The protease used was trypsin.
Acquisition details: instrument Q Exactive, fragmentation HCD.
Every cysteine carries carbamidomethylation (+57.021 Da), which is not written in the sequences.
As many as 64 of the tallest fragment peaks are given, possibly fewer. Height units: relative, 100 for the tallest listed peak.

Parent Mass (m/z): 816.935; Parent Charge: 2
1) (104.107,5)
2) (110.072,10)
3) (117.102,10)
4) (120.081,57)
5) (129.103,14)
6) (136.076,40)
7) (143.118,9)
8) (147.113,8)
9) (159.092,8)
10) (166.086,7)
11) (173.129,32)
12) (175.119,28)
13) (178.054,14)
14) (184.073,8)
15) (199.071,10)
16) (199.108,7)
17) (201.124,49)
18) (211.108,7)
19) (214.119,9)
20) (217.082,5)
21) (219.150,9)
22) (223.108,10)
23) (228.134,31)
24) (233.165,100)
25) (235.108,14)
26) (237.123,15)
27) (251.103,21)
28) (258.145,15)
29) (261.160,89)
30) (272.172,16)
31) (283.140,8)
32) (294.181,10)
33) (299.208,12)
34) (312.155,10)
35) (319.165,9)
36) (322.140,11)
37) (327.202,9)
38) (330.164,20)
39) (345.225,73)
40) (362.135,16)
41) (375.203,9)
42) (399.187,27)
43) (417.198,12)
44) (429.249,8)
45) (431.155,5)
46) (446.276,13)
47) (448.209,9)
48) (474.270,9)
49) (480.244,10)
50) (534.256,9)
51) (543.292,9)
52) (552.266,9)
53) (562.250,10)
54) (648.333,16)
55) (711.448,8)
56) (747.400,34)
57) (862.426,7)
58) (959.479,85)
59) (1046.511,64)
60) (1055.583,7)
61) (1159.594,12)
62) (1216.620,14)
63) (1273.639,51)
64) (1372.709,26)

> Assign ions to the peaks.
175.119 [y1 +R], 345.225 [y3 +GL], 648.333 [y6 +STD], 747.400 [y7 +V], 862.426 [y8 +D], 959.479 [y9 +P], 480.244 [y9++], 1046.511 [y10 +S], 1159.594 [y11 +L], 1216.620 [y12 +G], 1273.639 [y13 +G], 1372.709 [y14 +V], 261.160 [b2 +IF], 474.270 [b5 +VGG], 543.292 [y5-H2O], 233.165 [a2], 446.276 [a5], 173.129 [internal LS-CO], 199.071 [internal TD-H2O], 201.124 [internal LS], 214.119 [internal VGG], 217.082 [internal TD], 228.134 [internal GGL], 258.145 [internal GLS], 312.155 [internal PDV], 327.202 [internal VGGL], 399.187 [internal SPDV], 120.081 [imm. F]

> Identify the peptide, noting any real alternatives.
IFVGGLSPDVSTDGLR
Posterior probability: 0.99

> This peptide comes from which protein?
RRM domain-containing protein (A0A1I8FDY9), residues 453 to 468 (shared; other genes: 7).

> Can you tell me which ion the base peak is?
m/z 233.165 is identified as a2, representing the first 2 residues (IF), charge 1+, minus CO.

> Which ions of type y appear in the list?
y1, y3, y6, y7, y8, y9, y10, y11, y12, y13 and y14.